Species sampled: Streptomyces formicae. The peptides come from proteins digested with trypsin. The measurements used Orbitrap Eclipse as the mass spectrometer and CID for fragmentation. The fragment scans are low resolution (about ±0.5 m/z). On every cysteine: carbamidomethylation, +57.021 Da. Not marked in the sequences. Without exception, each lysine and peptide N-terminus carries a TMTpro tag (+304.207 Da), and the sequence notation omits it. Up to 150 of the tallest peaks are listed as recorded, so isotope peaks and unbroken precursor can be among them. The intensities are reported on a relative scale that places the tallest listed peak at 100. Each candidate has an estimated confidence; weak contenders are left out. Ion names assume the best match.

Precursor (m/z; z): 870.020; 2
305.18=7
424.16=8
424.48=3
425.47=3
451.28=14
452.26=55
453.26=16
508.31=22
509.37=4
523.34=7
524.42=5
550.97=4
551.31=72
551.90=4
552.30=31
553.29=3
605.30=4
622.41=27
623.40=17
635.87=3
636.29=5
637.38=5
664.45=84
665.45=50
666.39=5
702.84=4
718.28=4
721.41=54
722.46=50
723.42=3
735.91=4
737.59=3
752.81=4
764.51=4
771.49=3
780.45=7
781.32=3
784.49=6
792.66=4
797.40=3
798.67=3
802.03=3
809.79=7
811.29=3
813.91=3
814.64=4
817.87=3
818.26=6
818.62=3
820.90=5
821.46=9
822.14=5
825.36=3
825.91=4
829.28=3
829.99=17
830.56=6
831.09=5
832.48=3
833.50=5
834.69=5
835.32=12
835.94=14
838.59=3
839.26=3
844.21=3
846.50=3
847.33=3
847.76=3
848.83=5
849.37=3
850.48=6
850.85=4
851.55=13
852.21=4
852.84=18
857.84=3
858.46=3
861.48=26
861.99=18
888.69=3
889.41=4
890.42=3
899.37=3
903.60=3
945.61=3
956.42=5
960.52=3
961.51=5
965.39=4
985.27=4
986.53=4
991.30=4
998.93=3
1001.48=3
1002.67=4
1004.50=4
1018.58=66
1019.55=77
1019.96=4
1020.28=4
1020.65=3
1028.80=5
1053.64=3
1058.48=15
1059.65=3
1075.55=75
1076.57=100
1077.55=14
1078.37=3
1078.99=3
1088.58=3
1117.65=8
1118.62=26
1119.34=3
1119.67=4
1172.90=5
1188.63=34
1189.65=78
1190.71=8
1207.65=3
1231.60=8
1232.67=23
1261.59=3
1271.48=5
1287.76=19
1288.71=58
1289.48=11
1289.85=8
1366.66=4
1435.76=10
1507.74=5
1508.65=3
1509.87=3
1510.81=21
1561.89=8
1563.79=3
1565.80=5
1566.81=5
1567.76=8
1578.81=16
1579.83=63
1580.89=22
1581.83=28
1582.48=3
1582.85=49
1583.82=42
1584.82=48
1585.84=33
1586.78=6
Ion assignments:
m/z 451.28: y1 +K
m/z 508.31: y2 +G
m/z 622.41: y3 +N
m/z 850.48: y5 +EV
m/z 1018.58: y7 +PA
m/z 1075.55: y8 +G
m/z 1188.63: y9 +L
m/z 1287.76: y10 +V
m/z 452.26: b1 +F
m/z 551.31: b2 +V
m/z 664.45: b3 +L
m/z 818.62: b5 +GP
m/z 1117.65: b8 +AEV
m/z 1231.60: b9 +N
m/z 1288.71: b10 +G
m/z 605.30: y3-NH3
m/z 832.48: y5-H2O
m/z 1058.48: y8-NH3
m/z 424.16: a1
m/z 523.34: a2
m/z 721.41: y4 or b4
m/z 861.99: parent-NH3^2
m/z 453.26: b1 13C
m/z 509.37: y2 13C
m/z 1059.65: y8-NH3 13C
Match: FVLGPAEVNGK
Assignment confidence: near certain, 99%
Mods: only the fixed ones; Molecular formula: C68[13C]14H133N15[15N]4O21; Monoisotopic mass: 1738.0275 Da; Intensity explained: 34%; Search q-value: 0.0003; Source protein: Protein translocase subunit SecD (secD, A0A291Q484); Position in protein: 265-275; Protein's organism: Streptomyces formicae; Measured neutral mass: 1738.025 Da; Residues whose order the peaks leave open: E7-V8